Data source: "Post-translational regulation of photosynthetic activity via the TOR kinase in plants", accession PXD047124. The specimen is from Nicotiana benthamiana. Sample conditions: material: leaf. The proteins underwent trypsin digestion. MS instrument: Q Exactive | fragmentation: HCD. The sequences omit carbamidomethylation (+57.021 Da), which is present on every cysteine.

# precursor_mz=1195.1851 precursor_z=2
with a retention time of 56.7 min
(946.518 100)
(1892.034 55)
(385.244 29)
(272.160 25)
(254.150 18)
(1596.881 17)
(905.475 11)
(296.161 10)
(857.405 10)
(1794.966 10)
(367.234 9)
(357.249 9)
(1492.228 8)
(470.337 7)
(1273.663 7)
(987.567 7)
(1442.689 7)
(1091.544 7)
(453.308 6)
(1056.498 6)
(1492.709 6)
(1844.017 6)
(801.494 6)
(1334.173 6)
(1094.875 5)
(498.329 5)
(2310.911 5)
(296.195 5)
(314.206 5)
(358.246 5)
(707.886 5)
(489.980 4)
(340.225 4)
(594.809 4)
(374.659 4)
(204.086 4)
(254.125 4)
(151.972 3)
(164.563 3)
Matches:
  ASLLLPPTPILGGGDWPLLMVTK 90%
Formula: C113H185N25O29S
Bonds covered: 8 of 22
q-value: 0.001
Measured neutral mass: 2388.356 Da
Order not fixed by the main ion series: A1-L3, P7-T8, P9-L11, G12-D15, P17-K23
Marked peaks: 801.494 y7+, 987.567 y8+, 1273.663 y12+, 1596.881 y15+, 1794.966 y17+, 1892.034 y18+, 946.518 y18++, 272.160 b3+, 385.244 b4+, 498.329 b5+, 254.150 b3-H2O+, 367.234 b4-H2O+, 357.249 a4+, 470.337 a5+, 296.161 internal PPT, 296.195 internal SLL-H2O, 314.206 internal SLL